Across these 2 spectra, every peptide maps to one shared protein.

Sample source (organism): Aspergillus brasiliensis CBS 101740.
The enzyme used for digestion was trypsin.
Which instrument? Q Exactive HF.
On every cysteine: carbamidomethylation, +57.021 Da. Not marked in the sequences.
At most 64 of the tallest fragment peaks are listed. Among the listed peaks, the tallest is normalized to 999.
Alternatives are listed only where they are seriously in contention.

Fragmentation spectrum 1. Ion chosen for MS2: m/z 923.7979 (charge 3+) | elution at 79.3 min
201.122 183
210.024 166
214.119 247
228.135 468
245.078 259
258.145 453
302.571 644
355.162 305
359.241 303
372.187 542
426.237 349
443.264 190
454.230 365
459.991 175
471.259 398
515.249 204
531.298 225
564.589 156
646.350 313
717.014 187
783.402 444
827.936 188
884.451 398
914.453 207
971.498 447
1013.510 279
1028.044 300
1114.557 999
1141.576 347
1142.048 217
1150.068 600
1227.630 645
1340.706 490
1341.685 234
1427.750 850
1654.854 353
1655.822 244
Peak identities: int. LS (201.122), int. NV (214.119), int. LN (228.135), int. DE (245.078), b3 (258.145), b4-NH3 (355.162), y3 (359.241), b4 (372.187), b5-NH3 (454.230), b5 (471.259), y6 (646.350), y7 (783.402), y15++ (827.936), y8 (884.451), y18++ (971.498), y9 (1013.510), y19++ (1028.044), y10 (1114.557), y21-NH3++ (1141.576), y21++ (1150.068), y11 (1227.630), y12 (1340.706), y25++ (1341.685), y13 (1427.750), y15 (1654.854), b16 (1655.822)
Potential peptides:
1) SGLNVDELDTANLSLLTETHATDLAR, probability 99%

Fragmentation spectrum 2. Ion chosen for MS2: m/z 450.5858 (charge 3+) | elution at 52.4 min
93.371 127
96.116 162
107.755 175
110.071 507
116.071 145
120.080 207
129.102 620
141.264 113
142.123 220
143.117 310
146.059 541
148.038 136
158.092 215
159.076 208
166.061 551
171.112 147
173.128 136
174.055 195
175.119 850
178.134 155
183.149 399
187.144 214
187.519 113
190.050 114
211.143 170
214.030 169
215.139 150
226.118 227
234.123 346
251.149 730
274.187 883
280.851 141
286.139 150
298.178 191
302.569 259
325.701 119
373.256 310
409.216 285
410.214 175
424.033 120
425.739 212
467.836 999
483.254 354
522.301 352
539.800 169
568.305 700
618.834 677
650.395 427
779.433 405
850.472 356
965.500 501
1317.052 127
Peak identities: Imm-F (120.080), y1-NH3 (158.092), y1 (175.119), a2 (187.144), b2 (215.139), int. GLD (286.139), y5++ (325.701), y3 (409.216), y7++ (425.739), y8++ (483.254), y4 (522.301), y9++ (539.800), y10++ (568.305), y11++ (618.834), y5 (650.395), y6 (779.433), y7 (850.472), y8 (965.500)
Potential peptides:
1) ITGLDAEKIFSR, probability 99%

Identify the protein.
arginine--tRNA ligase (ASPBRDRAFT_26772, A0A1L9UXA7).

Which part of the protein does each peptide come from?
ITGLDAEKIFSR (49-60), SGLNVDELDTANLSLLTETHATDLAR (543-568).

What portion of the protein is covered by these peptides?
38 of the 646 residues, or 6%.